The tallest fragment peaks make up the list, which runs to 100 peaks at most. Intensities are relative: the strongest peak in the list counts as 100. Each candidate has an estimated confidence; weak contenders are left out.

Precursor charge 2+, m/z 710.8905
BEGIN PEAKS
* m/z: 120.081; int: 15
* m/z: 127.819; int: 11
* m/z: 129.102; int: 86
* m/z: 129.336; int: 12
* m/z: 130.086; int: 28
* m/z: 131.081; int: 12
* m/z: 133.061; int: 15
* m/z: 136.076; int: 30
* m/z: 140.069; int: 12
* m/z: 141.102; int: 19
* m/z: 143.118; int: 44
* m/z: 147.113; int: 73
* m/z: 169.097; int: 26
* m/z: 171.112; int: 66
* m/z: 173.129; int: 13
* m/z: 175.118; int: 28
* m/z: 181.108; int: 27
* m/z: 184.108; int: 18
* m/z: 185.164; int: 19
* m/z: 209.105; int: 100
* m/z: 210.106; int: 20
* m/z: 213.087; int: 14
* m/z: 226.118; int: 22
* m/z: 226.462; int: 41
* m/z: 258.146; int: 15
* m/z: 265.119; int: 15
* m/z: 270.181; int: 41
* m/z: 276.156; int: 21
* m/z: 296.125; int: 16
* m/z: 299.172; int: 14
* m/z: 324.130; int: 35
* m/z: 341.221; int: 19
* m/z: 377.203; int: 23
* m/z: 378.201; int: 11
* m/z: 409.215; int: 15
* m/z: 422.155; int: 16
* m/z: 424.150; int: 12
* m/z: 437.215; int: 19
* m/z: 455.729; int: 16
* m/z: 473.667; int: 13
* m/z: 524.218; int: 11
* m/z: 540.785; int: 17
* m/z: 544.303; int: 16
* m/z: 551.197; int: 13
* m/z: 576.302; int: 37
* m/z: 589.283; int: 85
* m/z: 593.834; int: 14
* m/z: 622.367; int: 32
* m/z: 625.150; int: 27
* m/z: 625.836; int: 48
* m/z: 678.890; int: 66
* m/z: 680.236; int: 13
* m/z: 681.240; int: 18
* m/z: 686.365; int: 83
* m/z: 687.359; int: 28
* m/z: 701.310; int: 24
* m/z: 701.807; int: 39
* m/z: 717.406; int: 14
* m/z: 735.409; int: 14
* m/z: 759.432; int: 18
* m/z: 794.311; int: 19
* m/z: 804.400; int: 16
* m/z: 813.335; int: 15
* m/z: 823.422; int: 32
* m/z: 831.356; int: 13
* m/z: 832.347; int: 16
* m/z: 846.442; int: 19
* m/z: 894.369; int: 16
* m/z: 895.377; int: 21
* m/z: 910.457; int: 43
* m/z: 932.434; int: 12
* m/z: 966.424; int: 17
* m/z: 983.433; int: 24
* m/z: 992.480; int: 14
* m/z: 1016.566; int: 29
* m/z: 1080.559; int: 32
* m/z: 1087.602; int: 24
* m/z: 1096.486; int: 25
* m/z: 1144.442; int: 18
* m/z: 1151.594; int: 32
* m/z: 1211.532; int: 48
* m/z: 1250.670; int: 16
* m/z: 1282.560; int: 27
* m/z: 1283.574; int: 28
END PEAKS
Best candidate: AVVAGLSHPM(ox)GPLR - 99%
Molecular formula: C62H105N19O17S | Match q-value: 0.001 | Order not fixed by the main ion series: A1-V2, G5-L6, P9-L13
Interpreted peaks: y1 at 175.118, y6 at 686.365, y7 at 823.422, y8 at 910.457, y8++ at 455.729, y10 at 1080.559, y10++ at 540.785, y11 at 1151.594, y11++ at 576.302, y12 at 1250.670, y12++ at 625.836, b2 at 171.112, b3 at 270.181, b4 at 341.221, b8 at 735.409, y6-CH4SO at 622.367, y10-CH4SO at 1016.566, y11-CH4SO at 1087.602, y11-CH4SO++ at 544.303, y12-CH4SO++ at 593.834, b8-H2O at 717.406, a2 at 143.118, prec-CH4SO++ at 678.890, internal GLS at 258.146

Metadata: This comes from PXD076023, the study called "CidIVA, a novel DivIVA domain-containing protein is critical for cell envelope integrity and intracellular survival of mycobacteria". FLAG immunoprecipitation from cell lysates; reduction with TCEP, alkylation with iodoacetamide, trypsin digestion 16 h at 37 °C, C18 cleanup; LC-MS/MS on Orbitrap, Proteome Discoverer results. The sample: organism: Mycobacterium smegmatis; material: cell lysate immunoprecipitate; treatment: anti-FLAG pull-down; time: 12 h growth. The proteins were cleaved with trypsin. For these measurements the instrument was orbitrap and fragmentation was done by HCD.